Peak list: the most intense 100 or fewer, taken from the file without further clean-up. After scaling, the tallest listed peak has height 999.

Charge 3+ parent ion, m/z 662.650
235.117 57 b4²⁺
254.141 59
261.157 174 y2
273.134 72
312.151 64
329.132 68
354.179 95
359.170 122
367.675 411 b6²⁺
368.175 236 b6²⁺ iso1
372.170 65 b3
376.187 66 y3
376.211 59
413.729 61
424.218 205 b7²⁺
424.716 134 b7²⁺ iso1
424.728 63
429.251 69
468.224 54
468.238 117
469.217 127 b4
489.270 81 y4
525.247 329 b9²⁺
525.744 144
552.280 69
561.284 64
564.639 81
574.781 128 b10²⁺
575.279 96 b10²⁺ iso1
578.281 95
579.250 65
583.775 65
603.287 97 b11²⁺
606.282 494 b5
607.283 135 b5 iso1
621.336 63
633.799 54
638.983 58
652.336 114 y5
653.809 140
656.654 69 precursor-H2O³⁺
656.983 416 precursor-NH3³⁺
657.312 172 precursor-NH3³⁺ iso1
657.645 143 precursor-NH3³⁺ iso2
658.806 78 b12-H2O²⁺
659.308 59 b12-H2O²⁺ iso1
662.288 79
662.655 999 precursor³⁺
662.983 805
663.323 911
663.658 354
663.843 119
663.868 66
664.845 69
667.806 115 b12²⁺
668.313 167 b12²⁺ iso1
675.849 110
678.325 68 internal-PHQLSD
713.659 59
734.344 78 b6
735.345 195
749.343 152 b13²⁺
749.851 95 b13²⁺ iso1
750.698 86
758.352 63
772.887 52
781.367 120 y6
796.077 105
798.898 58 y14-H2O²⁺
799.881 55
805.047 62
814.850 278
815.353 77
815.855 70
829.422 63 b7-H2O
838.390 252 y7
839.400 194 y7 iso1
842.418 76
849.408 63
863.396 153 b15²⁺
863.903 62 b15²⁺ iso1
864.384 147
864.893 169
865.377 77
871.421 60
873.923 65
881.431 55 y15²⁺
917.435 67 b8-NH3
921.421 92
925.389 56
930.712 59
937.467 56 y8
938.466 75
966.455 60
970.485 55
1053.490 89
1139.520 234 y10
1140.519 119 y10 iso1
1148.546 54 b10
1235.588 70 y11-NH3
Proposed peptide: HSFPHQLSDVGEYLDNK (prob. 0.99)
Mods: none | Theoretical neutral mass: 1984.9279 Da | Intensity explained: 52% | Neutral mass: 1984.928 Da

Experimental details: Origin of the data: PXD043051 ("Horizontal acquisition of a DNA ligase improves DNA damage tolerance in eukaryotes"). Sampled organism(s): Adineta vaga. Protease for the digest: trypsin. Measured on timsTOF Pro.